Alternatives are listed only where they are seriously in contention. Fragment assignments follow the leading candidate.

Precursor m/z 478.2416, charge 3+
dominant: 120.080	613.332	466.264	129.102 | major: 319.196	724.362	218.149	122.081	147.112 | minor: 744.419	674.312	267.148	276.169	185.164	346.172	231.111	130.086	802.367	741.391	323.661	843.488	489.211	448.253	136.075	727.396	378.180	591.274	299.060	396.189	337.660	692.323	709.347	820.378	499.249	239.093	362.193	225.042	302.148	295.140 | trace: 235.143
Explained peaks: 120.08 imm. F | 129.10 y1-18 | 130.09 y1-17 | 147.11 y1 | 218.15 y2 | 267.15 int FF-28 | 276.17 b2 | 295.14 int FF | 319.20 y3 | 337.66 b6-18^2 | 362.19 y6-18^2 | 378.18 int FFT-18 | 396.19 int FFT | 448.25 y4-18 | 466.26 y4 | 591.27 b5 | 613.33 y5 | 674.31 b6-18 | 692.32 b6 | 724.36 y6-17 | 741.39 y6 | 802.37 b7-18 | 820.38 b7
Potential peptides:
1. FKEEGTQFFTAK (0.99)
Elemental formula: C67H97N15O20
Mass error: -0.3 ppm
Matched intensity: 77%
Bonds covered: 8 of 11
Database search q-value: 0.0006
Protein: Chaperone protein DnaJ (SS50377_16409, V6LGZ6)
Residues: 314-325
Neutral mass: 1431.703 Da

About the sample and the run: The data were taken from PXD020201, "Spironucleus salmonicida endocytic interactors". The sample was taken from Spironucleus salmonicida. Proteolytic enzyme: trypsin. Instrument for these spectra: Orbitrap Fusion Lumos.